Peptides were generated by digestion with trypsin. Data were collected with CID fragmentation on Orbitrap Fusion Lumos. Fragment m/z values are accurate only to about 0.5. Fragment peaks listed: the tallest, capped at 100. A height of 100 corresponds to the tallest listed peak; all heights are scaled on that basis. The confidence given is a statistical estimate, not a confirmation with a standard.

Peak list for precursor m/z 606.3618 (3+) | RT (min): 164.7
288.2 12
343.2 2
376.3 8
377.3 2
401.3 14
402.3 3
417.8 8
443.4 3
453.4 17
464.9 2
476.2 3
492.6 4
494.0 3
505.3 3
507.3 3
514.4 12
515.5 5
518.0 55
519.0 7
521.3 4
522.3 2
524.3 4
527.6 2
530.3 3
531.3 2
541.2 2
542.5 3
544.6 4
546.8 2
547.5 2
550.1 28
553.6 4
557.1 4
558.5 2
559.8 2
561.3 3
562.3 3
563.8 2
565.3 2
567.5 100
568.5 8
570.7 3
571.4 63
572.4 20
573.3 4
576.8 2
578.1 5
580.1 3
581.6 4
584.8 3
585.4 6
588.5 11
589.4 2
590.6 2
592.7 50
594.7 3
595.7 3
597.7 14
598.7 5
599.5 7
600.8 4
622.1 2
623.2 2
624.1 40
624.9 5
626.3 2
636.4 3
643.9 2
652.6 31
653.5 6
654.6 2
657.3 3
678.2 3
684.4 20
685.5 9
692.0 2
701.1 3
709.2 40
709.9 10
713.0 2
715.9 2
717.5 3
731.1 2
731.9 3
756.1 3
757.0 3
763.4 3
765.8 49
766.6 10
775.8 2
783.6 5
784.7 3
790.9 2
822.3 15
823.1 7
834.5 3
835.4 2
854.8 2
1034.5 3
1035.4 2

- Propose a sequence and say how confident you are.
  (+229.16)-EVYAAAAEVLGLILR
Confidence: 0.99
Lower-ranked matches: none

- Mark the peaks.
  567.5	b9^2
571.4	y5
518.0	b8^2
765.8	b13^2
709.2	b12^2
624.1	b10^2
652.6	b11^2
684.4	y6
572.4	y5+i
453.4	b7^2
822.3	b14^2
401.3	y3
514.4	y4
288.2	y2
685.5	y6+i
783.6	y7
515.5	y4+i
402.3	y3+i
834.5	b6
784.7	y7+i

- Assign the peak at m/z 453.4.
  At m/z 453.4: b7^2, corresponding to the first 7 residues (EVYAAAA), charge 2+.